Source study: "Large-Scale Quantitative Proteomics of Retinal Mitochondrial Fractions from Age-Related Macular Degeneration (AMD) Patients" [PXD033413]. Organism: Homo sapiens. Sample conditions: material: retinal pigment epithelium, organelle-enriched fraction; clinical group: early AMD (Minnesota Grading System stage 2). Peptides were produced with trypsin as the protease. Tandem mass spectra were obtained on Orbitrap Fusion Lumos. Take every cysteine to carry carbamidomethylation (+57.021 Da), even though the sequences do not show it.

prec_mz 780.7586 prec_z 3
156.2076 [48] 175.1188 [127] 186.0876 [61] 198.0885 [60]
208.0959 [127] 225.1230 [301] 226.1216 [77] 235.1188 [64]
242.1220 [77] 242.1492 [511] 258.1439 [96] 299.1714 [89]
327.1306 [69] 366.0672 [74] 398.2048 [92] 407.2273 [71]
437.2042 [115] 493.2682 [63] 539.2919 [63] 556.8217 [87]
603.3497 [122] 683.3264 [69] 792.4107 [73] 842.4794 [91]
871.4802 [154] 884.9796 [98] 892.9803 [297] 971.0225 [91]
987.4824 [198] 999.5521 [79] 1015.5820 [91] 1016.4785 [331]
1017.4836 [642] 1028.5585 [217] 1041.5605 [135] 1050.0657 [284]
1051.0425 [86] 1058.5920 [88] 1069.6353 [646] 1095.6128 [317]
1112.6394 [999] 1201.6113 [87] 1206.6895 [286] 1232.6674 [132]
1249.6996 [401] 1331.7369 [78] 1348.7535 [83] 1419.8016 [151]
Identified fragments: 175.1188 [y(1)] | 186.0876 [internal-QG] | 225.1230 [b(2)-17] | 235.1188 [internal-HP] | 242.1492 [b(2)] | 258.1439 [internal-TGV] | 299.1714 [b(3)] | 437.2042 [internal-TTYA] | 556.8217 [y(10)(2+)] | 603.3497 [y(5)] | 842.4794 [y(7)-17] | 892.9803 [y(16)(2+)] | 971.0225 [y(18)(2+)] | 1015.5820 [y(9)] | 1041.5605 [y(20)-17(2+)] | 1050.0657 [y(20)(2+)] | 1095.6128 [y(10)-17] | 1112.6394 [y(10)] | 1232.6674 [y(11)-17] | 1249.6996 [y(11)] | 1331.7369 [y(12)-17] | 1348.7535 [y(12)] | 1419.8016 [y(13)]
Match: LQGTGVTTYAVHPGVVR[Deamidated]SELVR 0.80; else anything else 0.20
Measured neutral mass: 2339.254 Da